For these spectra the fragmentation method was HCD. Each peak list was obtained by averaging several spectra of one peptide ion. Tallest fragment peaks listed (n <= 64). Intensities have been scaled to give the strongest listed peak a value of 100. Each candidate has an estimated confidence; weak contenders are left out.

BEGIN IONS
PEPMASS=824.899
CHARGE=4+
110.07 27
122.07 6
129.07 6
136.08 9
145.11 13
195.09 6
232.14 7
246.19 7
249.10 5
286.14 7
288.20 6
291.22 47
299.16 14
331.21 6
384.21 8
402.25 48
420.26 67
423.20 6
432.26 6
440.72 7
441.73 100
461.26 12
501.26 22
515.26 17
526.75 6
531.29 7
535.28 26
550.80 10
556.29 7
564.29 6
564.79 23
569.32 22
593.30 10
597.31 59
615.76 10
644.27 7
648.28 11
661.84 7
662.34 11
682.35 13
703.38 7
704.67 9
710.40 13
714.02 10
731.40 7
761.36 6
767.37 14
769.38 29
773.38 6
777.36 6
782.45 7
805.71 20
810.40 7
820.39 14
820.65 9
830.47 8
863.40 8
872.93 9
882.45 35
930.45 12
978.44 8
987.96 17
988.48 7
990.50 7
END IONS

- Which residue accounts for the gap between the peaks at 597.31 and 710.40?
  The match is leucine or isoleucine (L/I): gap 113.09, residue mass 113.08.

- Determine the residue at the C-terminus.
  Lysine [K].

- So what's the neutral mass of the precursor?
  Evaluating 4 × (m/z − 1.00728) gives 3295.567 Da.

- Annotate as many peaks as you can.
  {"291.22": "y1 +K(+144.10)", "420.26": "y2 +E", "535.28": "y3 +D", "682.35": "y4 +F", "769.38": "y5 +S", "872.93": "y12++", "930.45": "y13++ +D", "987.96": "y14++ +D", "704.67": "y15+++ +H", "232.14": "b1 +(+144.10)-S", "331.21": "b2 +V", "597.31": "b4 +EH", "299.16": "b4++", "710.40": "b5 +L", "384.21": "b6++ +G", "882.45": "b7 +D", "441.73": "b7++", "515.26": "b8++ +F", "564.79": "b9++ +V", "593.30": "b10++ +G", "661.84": "b11++ +H", "714.02": "b17+++", "767.37": "b18+++ +C(+57.02)", "805.71": "b19+++ +D", "402.25": "y2-H2O", "432.26": "a3", "569.32": "a4", "820.65": "prec-NH3++++", "195.09": "internal GH", "286.14": "internal LGD", "423.20": "internal HLGD", "110.07": "Imm-H", "145.11": "intact tag", "662.34": "b11++ 13C", "988.48": "y14++ 13C"}

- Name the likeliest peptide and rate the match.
  (+144.10)-SVEHLGDFVGHDDSIK(+144.10)DC(+57.02)DISFDEK(+144.10)
How sure: confident, 99%
Next best: none close

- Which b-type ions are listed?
  b1, b2, b4, b5, b6, b7, b8, b9, b10, b11, b17, b18 and b19.

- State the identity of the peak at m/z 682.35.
  Ion: y4. m/z: 682.35. Corresponds to the last 4 residues (FDEK), charge 1+.

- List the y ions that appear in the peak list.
  y1, y2, y3, y4, y5, y12, y13, y14 and y15.